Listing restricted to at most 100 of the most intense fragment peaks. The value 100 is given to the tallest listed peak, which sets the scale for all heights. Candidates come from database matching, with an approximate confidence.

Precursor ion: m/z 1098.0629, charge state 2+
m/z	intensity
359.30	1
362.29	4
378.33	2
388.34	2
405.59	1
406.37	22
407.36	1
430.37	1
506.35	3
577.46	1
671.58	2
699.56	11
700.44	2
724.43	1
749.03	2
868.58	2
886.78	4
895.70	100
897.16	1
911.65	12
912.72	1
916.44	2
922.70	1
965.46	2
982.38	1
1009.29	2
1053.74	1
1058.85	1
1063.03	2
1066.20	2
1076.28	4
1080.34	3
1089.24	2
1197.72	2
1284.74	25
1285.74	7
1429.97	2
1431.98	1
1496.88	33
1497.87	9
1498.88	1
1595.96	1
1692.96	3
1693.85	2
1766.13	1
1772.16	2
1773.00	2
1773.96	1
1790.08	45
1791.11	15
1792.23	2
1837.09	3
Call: (+304.21)-TPPVPDSGSANGSFFAPSR
Confidence: 0.99
Modifications: a TMTpro tag on the N-terminus | Elemental formula: C91[13C]7H148N24[15N]2O31 | Precursor error: +6.1 ppm | Bond coverage: 9 of 18 | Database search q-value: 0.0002 | From protein: Mid1-interacting protein 1 (MID1IP1, Q9NPA3) | Protein positions: 67-85
Marked peaks: 359.30 [y3]; 406.37 [b1]; 407.36 [b1 13C]; 430.37 [y4]; 577.46 [y5]; 699.56 [b4]; 700.44 [b4 13C]; 868.58 [y8]; 886.78 [y18-H2O++]; 895.70 [y18++]; 911.65 [b6]; 912.72 [b6 13C]; 1089.24 [parent-H2O++]; 1197.72 [y12]; 1284.74 [y13]; 1285.74 [y13 13C]; 1496.88 [y15]; 1497.87 [y15 13C]; 1692.96 [y17]; 1693.85 [y17 13C]; 1790.08 [y18]; 1791.11 [y18 13C]; 1837.09 [b16]

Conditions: Sample species: Homo sapiens. Sample conditions: strain: Ramos; material: cells. Proteins were subjected to digestion with trypsin. Ions fragmented via CID. The fragment scans are low resolution (about ±0.5 m/z).